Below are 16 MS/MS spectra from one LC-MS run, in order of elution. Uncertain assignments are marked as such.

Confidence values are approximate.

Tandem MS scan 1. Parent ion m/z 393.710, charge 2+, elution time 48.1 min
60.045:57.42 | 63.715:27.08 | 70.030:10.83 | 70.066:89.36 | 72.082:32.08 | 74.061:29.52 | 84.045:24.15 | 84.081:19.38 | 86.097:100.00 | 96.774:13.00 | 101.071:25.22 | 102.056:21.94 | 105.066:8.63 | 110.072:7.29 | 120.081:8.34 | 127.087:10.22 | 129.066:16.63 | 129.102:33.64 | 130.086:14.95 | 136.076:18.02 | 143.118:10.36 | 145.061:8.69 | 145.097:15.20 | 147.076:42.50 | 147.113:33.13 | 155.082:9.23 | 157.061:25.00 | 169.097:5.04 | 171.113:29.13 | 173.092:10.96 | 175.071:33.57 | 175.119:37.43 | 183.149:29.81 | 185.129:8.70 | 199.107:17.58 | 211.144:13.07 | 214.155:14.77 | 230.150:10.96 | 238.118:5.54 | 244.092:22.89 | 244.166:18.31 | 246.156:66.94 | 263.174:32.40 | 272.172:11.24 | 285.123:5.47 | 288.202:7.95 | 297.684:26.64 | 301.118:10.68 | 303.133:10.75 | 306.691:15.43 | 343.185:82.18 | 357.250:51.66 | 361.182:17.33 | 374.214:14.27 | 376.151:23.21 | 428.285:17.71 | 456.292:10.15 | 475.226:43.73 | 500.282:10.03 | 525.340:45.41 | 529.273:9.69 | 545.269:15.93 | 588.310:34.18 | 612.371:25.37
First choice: TPLNN[+0.9840]AR
Estimated confidence: 98%
Precursor neutral mass: 785.405 Da
Order not fixed by the main ion series: none
Interpreted peaks:
mz,ion
70.066,imm P
74.061,a1
86.097,imm L/I
171.113,a2
175.119,y1
199.107,b2
238.118,y4++
246.156,y2
343.185,y6++
361.182,y3
475.226,y4
588.310,y5

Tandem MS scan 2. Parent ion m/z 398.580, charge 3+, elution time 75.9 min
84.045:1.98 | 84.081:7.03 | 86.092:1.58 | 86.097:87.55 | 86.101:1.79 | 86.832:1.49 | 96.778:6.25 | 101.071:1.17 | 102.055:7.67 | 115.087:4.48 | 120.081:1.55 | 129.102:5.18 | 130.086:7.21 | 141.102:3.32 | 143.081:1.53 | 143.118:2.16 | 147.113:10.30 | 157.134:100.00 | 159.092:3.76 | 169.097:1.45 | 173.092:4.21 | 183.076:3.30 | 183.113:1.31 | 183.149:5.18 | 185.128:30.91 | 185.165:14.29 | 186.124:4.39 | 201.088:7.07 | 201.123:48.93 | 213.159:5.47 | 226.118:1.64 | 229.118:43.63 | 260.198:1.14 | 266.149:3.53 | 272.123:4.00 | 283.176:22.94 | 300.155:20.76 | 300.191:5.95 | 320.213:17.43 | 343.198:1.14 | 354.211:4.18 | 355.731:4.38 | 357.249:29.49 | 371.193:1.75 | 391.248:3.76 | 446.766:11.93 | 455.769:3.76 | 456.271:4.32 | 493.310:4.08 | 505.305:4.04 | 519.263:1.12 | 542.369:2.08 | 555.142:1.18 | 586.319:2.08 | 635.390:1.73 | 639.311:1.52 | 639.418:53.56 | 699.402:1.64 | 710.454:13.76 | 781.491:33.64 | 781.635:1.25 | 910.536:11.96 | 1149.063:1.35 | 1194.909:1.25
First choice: ALVEAAPK[+57.0215]PIK
Estimated confidence: 90%
Precursor neutral mass: 1192.718 Da
Order not fixed by the main ion series: A1-L2
Interpreted peaks:
mz,ion
84.045,imm E-H2O
84.081,imm K-NH3
86.097,imm L/I
102.055,imm E
115.087,AA-CO internal
129.102,y1-H2O
130.086,y1-NH3
141.102,AP-CO internal
143.081,AA internal
147.113,y1
157.134,a2
169.097,AP internal
173.092,EA-CO internal
183.076,EA-H2O internal
185.128,b2
185.165,LV-CO internal
201.088,EA internal
201.123,VE-CO internal
213.159,LV internal
229.118,VE internal
260.198,y2
272.123,EAA internal
283.176,PK[+57.0215] internal
300.155,VEA internal
320.213,y5++
354.211,APK[+57.0215] internal
355.731,y6++
357.249,y3
371.193,VEAA internal
391.248,y7++
446.766,y8-H2O++
455.769,y8++
456.271,y8++ 13C
493.310,PK[+57.0215]PI internal
505.305,y9++
542.369,y4
639.418,y5
710.454,y6
781.491,y7
910.536,y8

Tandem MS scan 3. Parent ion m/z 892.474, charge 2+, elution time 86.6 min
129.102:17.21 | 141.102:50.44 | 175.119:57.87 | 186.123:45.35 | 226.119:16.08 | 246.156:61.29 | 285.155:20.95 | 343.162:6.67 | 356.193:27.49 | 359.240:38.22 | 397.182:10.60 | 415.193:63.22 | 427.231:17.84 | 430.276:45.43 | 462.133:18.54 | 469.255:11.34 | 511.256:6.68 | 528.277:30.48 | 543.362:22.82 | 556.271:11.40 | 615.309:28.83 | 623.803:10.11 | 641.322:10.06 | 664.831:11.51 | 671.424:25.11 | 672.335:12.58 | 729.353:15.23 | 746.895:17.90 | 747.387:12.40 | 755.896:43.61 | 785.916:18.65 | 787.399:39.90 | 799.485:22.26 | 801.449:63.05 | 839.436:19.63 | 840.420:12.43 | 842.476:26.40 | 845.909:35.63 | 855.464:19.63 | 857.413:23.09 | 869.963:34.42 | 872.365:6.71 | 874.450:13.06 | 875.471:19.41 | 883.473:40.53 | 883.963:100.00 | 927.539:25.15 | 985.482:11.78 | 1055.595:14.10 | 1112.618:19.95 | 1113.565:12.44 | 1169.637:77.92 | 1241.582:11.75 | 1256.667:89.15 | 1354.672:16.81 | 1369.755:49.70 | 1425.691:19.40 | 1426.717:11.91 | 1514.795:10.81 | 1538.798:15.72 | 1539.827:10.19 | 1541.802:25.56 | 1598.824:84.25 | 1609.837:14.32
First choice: [+57.0215]-KGGDLSGGQQQQLAIAR
Estimated confidence: 70%
Runners-up: K[+57.0215]GGDLSGGQQQQLAIAR (5%); something unlisted (25%)
The fragments leave the site open.
Precursor neutral mass: 1782.933 Da
Interpreted peaks under the best match:
mz,ion
175.119,y1
186.123,b1
226.119,b2-NH3
246.156,y2
343.162,GGDL internal
359.240,y3
397.182,b4-H2O
415.193,b4
430.276,y4
511.256,b5-NH3
528.277,b5
543.362,y5
615.309,b6
671.424,y6
672.335,b7
729.353,b8
799.485,y7
857.413,b9
883.473,precursor-H2O++
883.963,precursor-NH3++
927.539,y8
1055.595,y9
1112.618,y10
1169.637,y11
1241.582,b12
1256.667,y12
1354.672,b13
1369.755,y13
1538.798,b15
1541.802,y15
1598.824,y16
1609.837,b16

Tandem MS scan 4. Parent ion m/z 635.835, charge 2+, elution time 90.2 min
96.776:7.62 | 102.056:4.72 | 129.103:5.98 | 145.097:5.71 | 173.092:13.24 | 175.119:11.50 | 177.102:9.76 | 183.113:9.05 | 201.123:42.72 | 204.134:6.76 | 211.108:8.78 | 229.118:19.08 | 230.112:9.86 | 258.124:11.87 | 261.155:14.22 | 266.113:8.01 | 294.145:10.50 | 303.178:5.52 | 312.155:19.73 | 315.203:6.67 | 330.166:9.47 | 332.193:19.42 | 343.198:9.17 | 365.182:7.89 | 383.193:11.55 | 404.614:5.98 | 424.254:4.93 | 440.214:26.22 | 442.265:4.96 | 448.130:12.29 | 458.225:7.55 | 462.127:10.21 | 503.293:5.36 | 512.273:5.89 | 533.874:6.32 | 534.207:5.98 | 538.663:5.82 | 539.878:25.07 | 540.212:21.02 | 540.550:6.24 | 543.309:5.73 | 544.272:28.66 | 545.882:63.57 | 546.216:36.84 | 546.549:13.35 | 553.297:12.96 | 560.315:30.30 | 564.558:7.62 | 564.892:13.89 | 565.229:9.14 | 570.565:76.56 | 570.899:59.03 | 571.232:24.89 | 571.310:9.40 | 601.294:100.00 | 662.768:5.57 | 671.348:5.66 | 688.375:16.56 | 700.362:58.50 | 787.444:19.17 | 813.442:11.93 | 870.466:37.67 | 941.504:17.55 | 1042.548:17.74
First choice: no peptide assigned
Precursor neutral mass: 1269.655 Da

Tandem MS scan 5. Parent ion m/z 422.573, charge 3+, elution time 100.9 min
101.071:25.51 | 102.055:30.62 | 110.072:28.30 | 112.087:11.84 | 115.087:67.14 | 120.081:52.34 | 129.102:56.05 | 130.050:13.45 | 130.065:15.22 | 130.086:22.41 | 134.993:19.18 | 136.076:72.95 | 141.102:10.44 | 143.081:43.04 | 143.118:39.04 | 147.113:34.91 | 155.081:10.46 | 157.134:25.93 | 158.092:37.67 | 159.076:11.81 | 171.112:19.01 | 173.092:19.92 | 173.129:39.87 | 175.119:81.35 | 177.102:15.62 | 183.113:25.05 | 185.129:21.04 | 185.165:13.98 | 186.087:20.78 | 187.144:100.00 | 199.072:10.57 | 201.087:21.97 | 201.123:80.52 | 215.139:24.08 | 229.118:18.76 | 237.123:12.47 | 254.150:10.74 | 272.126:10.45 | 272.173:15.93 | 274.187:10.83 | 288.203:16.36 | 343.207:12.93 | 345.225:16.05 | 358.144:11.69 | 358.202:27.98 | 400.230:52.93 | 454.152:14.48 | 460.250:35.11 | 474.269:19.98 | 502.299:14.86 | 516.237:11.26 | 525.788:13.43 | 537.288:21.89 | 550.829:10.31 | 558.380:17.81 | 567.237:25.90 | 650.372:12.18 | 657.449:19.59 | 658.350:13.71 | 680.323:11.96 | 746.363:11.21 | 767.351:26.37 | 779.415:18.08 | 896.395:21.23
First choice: TLTGIEIHPGAR via the M+1 peak
Estimated confidence: 99%
Precursor neutral mass: 1264.697 Da (M+1 peak)
Order not fixed by the main ion series: T1-L2, T3-I5, P9-A11
Interpreted peaks:
mz,ion
102.055,imm E
110.072,imm H
112.087,imm R-NH3
158.092,y1-NH3
175.119,y1
187.144,a2
215.139,b2
400.230,y4
525.788,y10++
537.288,y5
650.372,y6
779.415,y7

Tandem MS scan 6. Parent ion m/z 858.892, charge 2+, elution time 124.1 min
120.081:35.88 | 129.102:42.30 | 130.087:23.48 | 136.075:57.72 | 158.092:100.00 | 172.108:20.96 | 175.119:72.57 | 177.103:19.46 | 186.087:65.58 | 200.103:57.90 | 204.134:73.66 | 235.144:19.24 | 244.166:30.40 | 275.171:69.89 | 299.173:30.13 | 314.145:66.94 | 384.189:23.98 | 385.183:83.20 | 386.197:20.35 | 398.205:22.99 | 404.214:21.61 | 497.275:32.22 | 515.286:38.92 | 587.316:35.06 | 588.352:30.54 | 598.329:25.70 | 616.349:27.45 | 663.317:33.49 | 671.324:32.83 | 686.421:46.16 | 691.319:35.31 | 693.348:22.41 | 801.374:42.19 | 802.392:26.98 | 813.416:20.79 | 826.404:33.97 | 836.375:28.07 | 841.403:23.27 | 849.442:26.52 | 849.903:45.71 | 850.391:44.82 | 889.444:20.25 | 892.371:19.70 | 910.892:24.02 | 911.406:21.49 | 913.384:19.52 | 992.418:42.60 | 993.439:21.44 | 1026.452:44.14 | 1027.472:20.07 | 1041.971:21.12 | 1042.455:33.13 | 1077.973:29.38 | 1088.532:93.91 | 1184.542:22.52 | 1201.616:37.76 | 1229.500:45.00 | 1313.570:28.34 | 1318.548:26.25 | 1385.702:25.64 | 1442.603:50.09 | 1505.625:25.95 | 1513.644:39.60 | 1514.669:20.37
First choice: none found
Precursor neutral mass: 1715.769 Da

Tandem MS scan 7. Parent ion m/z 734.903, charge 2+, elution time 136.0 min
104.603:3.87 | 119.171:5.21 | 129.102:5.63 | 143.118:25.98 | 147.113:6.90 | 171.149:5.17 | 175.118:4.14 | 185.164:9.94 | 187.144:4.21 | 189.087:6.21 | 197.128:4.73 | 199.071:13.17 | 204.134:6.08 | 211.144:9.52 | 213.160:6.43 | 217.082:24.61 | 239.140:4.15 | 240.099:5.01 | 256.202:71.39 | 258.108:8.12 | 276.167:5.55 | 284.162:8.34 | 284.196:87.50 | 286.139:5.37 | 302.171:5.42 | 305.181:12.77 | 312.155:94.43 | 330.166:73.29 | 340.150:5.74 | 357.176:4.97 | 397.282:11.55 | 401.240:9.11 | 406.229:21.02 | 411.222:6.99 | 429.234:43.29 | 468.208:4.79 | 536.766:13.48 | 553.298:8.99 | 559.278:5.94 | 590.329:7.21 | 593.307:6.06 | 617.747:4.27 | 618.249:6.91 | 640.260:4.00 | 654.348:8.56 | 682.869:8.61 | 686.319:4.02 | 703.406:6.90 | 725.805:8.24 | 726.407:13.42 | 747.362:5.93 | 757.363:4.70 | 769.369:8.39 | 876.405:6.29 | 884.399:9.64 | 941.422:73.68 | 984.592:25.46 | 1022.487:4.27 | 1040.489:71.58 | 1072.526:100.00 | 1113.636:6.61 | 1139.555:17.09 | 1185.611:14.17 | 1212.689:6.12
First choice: [+57.0215]-LLIPVESTPGETR
Estimated confidence: 60%
Runners-up: something unlisted (40%)
Precursor neutral mass: 1467.791 Da
Interpreted peaks:
mz,ion
143.118,a1
175.118,y1
256.202,a2
276.167,y2
284.196,b2
286.139,STP internal
397.282,b3
536.766,y10++
559.278,y5
593.307,y11++
747.362,y7
876.405,y8
1072.526,y10
1185.611,y11

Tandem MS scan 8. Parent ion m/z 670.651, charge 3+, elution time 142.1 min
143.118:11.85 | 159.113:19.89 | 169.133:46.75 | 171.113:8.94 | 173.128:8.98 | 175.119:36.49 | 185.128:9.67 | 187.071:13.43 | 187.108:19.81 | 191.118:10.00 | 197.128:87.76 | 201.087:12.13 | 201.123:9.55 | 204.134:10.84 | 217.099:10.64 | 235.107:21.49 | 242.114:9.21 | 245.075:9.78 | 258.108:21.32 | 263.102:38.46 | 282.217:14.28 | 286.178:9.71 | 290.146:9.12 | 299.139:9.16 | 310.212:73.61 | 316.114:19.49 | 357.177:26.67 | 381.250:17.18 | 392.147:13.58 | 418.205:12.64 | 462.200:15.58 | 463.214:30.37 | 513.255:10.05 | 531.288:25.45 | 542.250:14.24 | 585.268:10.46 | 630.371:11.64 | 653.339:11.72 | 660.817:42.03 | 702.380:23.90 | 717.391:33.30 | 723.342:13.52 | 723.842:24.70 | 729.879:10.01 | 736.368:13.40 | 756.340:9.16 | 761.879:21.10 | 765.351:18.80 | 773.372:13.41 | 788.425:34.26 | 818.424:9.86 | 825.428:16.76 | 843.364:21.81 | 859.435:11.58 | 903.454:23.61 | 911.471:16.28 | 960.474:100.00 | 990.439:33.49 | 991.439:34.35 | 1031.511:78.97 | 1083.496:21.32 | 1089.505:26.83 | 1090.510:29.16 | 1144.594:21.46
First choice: FDEAVGEAVVFSQDNHSR via the M+3 peak
Estimated confidence: 99%
Precursor neutral mass: 2008.931 Da (M+3 peak)
Order not fixed by the main ion series: F1-D2, A4-V5, G6-V9, Q13-D14, N15-S17
Interpreted peaks:
mz,ion
175.119,y1
235.107,a2
263.102,b2
392.147,b3
513.255,y4
723.342,y13++
723.842,y13++ 13C
756.340,y6
843.364,y7
990.439,y8
991.439,y8 13C
1089.505,y9
1090.510,y9 13C

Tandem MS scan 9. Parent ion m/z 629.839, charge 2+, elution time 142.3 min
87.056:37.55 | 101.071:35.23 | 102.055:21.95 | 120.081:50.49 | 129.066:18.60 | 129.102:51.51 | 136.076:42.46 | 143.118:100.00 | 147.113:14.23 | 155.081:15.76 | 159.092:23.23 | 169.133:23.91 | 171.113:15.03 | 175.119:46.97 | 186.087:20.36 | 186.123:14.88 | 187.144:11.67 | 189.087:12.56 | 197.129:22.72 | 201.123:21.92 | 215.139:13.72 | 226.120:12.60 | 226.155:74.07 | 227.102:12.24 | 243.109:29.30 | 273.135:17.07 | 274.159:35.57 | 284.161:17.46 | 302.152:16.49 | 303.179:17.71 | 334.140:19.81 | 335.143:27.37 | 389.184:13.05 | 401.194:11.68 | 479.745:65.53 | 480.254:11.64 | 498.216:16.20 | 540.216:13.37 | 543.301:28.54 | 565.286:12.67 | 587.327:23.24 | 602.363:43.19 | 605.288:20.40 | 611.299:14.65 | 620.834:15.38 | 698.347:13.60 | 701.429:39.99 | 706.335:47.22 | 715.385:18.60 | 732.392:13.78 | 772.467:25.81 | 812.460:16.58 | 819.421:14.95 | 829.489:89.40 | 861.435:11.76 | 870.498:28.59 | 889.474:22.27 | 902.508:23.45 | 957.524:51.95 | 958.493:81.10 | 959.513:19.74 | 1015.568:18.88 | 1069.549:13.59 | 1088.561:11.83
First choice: GANWGAVSLVQR via the M+1 peak
Estimated confidence: 99%
Precursor neutral mass: 1257.663 Da (M+1 peak)
Order not fixed by the main ion series: G1-A2, S8-V10
Interpreted peaks:
mz,ion
87.056,imm N
101.071,a2
129.066,b2
159.092,imm W
175.119,y1
243.109,b3
303.179,y2
540.216,b6-NH3
602.363,y5
701.429,y6
772.467,y7
812.460,y8-NH3
829.489,y8
1015.568,y9

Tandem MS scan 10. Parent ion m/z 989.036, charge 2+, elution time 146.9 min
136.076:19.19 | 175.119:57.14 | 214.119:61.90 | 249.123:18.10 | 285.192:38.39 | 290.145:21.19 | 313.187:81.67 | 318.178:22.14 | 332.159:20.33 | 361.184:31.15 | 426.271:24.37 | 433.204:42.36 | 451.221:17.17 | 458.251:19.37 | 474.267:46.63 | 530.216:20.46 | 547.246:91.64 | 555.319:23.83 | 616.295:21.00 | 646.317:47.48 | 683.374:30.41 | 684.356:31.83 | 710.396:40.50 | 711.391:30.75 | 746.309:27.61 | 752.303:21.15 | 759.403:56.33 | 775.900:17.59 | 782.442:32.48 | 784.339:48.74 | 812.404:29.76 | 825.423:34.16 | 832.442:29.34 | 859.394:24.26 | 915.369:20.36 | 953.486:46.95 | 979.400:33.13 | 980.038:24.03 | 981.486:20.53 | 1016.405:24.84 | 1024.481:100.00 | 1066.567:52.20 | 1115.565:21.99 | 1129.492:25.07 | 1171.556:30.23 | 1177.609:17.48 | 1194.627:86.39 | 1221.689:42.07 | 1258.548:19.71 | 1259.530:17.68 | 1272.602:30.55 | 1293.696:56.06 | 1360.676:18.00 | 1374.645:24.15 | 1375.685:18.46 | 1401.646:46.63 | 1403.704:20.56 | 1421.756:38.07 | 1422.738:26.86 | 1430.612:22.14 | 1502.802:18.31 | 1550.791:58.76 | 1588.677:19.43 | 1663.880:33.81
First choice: AAAVIEQVQLQDHVLADR via the M+1 peak
Estimated confidence: 99%
Precursor neutral mass: 1976.057 Da (M+1 peak)
Order not fixed by the main ion series: H13-V14
Interpreted peaks:
mz,ion
175.119,y1
214.119,b3
285.192,a4
290.145,y2
313.187,b4
361.184,y3
426.271,b5
474.267,y4
555.319,b6
683.374,b7
710.396,y6
775.900,y13++
782.442,b8
825.423,y7
832.442,y14++
953.486,y8
1066.567,y9
1177.609,y10-NH3
1194.627,y10
1293.696,y11
1421.756,y12
1502.802,b14
1550.791,y13
1663.880,y14

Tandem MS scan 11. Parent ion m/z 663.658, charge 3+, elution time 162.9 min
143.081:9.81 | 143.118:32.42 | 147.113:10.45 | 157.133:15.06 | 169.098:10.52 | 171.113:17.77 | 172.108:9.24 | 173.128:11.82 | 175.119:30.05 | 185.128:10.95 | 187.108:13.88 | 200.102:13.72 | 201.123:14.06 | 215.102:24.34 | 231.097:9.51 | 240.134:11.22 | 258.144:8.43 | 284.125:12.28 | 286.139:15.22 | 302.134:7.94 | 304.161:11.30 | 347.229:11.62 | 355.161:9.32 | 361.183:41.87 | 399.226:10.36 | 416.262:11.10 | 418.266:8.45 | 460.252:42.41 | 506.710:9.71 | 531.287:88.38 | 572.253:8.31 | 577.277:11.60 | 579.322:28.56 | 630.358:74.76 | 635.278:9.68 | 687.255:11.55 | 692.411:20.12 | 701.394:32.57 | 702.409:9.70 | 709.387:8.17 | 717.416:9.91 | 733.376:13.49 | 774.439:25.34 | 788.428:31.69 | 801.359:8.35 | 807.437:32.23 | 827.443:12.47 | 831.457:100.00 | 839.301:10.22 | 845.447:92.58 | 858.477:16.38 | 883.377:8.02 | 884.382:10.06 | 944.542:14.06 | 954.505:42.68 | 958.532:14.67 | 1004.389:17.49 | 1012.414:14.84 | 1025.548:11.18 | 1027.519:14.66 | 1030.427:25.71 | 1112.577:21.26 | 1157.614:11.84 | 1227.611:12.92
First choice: VDENNDLTELGSAVAVGER via the M+1 peak
Estimated confidence: 99%
Precursor neutral mass: 1987.952 Da (M+1 peak)
Order not fixed by the main ion series: V1-D2, E3-D6, L7-E9
Interpreted peaks:
mz,ion
143.118,LG-CO internal
171.113,LG internal
175.119,y1
187.108,a2
215.102,b2
231.097,TE internal
240.134,LGS-H2O internal
258.144,LGS internal
286.139,VGE internal
304.161,y2
361.183,y3
460.252,y4
531.287,y5
630.358,y6
687.255,b6
701.394,y7
788.428,y8
827.443,y9-H2O
845.447,y9
883.377,b8-H2O
884.382,b8-H2O 13C
958.532,y10
1012.414,b9-H2O
1030.427,b9

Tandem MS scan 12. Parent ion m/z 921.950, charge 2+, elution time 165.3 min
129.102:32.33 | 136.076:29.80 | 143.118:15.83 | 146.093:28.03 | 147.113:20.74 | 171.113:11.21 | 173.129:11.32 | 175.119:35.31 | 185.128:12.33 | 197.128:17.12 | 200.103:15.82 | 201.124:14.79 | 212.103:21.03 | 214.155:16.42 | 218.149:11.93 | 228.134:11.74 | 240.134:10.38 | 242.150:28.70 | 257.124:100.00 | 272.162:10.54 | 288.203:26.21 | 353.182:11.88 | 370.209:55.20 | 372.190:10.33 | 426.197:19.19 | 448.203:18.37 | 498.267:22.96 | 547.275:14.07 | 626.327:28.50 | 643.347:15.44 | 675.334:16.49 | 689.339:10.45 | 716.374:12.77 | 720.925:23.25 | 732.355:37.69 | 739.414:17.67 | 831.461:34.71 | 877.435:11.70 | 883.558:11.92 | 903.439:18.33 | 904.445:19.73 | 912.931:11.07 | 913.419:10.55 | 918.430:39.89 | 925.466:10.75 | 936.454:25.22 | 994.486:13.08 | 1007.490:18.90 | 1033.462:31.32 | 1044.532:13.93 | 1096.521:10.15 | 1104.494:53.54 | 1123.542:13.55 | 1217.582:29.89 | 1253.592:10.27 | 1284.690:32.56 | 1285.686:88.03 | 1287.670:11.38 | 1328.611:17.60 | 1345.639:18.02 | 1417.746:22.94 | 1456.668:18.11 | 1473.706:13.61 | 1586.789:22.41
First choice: [+57.0215]-AQLQQLADWGGAVDDAK
Estimated confidence: 70%
Runners-up: something unlisted (30%)
Precursor neutral mass: 1841.885 Da
Interpreted peaks:
mz,ion
129.102,y1-H2O
143.118,AV-CO internal
147.113,y1
171.113,AV internal
185.128,LA internal
201.124,y2-NH3
214.155,QL-CO internal
218.149,y2
228.134,GAV internal
242.150,QL internal
257.124,b2
353.182,b3-NH3
370.209,b3
448.203,y4
498.267,b4
547.275,y5
626.327,b5
675.334,y7
732.355,y8
739.414,b6
918.430,y9
925.466,b8
1033.462,y10
1104.494,y11
1217.582,y12
1328.611,y13-NH3
1345.639,y13
1456.668,y14-NH3
1473.706,y14
1586.789,y15

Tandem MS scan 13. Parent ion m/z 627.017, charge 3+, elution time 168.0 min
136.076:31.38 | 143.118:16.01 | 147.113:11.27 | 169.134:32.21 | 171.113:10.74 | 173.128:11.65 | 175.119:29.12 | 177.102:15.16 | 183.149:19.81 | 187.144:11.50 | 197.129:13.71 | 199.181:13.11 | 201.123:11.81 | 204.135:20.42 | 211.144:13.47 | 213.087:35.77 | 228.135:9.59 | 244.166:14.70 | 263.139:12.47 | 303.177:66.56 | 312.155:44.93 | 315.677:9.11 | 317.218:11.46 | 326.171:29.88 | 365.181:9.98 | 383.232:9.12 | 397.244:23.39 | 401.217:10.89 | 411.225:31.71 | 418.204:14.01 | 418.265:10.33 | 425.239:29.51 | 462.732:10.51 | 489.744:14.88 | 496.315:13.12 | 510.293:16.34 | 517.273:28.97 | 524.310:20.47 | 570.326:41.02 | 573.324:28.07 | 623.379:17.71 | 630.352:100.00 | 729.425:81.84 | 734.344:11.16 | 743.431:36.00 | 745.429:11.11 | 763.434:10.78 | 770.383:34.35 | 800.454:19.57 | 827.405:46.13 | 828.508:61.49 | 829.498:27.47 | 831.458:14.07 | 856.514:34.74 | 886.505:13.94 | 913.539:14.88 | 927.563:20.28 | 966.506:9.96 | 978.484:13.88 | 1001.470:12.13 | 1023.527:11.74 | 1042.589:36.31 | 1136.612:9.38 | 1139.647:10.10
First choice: no peptide assigned
Precursor neutral mass: 1878.029 Da

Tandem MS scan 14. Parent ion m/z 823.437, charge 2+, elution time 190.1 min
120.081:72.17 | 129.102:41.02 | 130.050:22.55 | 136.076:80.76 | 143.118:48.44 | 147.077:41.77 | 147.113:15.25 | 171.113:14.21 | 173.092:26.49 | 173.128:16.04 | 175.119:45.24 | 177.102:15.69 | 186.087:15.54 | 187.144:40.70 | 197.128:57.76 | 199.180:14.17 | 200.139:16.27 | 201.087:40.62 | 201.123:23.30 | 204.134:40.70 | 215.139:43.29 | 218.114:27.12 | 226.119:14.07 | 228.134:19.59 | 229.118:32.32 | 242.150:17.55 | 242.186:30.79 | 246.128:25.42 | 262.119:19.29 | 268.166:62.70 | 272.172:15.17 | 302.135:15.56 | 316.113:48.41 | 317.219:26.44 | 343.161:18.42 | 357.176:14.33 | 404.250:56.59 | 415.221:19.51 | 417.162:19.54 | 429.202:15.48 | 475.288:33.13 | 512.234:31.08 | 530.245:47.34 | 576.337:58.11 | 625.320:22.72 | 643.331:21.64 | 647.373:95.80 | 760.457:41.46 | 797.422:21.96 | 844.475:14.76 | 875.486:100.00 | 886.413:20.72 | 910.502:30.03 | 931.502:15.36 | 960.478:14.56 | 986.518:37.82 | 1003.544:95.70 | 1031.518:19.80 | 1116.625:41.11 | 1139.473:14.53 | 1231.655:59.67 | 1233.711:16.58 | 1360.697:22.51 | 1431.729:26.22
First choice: none found
Precursor neutral mass: 1644.859 Da

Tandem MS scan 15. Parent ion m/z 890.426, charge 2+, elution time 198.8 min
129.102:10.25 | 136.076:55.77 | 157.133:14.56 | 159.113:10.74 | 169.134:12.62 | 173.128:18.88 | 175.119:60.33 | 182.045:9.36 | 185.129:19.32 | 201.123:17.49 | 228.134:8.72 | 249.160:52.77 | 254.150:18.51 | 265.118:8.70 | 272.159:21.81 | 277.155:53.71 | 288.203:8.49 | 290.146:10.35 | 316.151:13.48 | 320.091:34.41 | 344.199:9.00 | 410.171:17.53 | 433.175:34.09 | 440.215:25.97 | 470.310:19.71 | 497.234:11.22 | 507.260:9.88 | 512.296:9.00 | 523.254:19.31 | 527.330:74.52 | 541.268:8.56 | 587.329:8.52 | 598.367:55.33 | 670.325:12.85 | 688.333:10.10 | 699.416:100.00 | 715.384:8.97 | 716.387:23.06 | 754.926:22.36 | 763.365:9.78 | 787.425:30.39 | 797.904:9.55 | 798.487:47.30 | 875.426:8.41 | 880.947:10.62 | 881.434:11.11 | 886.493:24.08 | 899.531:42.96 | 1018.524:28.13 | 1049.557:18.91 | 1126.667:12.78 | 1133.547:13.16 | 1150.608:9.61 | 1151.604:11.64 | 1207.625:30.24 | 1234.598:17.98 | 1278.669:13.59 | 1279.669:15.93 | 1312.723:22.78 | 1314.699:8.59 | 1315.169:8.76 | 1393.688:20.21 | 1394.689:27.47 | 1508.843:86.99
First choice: [+57.0215]-DM[+15.9949]LLTDPAEAADFVAK
Estimated confidence: 30%
Runners-up: D[+57.0215]M[+15.9949]LLTDPAEAADFVAK (10%); something unlisted (60%)
The fragments leave the site open.
Precursor neutral mass: 1778.837 Da
Interpreted peaks under the best match:
mz,ion
129.102,y1-H2O
201.123,y2-NH3
320.091,b2
433.175,b3
1018.524,y10
1133.547,y11
1234.598,y12

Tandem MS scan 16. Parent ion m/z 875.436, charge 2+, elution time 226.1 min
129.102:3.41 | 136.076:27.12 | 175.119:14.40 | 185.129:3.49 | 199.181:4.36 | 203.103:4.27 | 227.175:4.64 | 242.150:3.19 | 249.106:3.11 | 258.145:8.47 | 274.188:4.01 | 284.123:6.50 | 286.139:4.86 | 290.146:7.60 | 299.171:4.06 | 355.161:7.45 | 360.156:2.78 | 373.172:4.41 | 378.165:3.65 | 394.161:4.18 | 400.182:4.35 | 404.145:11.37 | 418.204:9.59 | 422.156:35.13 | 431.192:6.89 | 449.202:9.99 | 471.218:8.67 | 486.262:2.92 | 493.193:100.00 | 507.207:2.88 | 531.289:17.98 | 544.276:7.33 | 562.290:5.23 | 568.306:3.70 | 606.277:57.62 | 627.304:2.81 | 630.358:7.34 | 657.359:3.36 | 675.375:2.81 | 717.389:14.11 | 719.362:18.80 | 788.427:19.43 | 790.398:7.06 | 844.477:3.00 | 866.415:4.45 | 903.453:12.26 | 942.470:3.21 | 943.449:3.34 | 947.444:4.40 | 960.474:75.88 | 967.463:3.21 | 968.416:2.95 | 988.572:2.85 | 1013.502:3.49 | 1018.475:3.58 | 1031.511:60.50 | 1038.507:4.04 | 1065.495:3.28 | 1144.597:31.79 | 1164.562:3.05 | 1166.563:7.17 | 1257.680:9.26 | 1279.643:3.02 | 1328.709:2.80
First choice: [+57.0215]-DLNAIQATGWFSDVR
Estimated confidence: 65%
Runners-up: D[+57.0215]LNAIQATGWFSDVR (5%); something unlisted (30%)
The fragments leave the site open.
Precursor neutral mass: 1748.857 Da
Interpreted peaks under the best match:
mz,ion
175.119,y1
258.145,a2
274.188,y2
286.139,b2
400.182,b3
471.218,b4
866.415,y7
967.463,y8
1038.507,y9
1166.563,y10
1279.643,y11

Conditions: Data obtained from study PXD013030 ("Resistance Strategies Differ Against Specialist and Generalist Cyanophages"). Enzyme used for proteolysis: trypsin. Peptides were fragmented with HCD and the spectra were recorded on Q Exactive.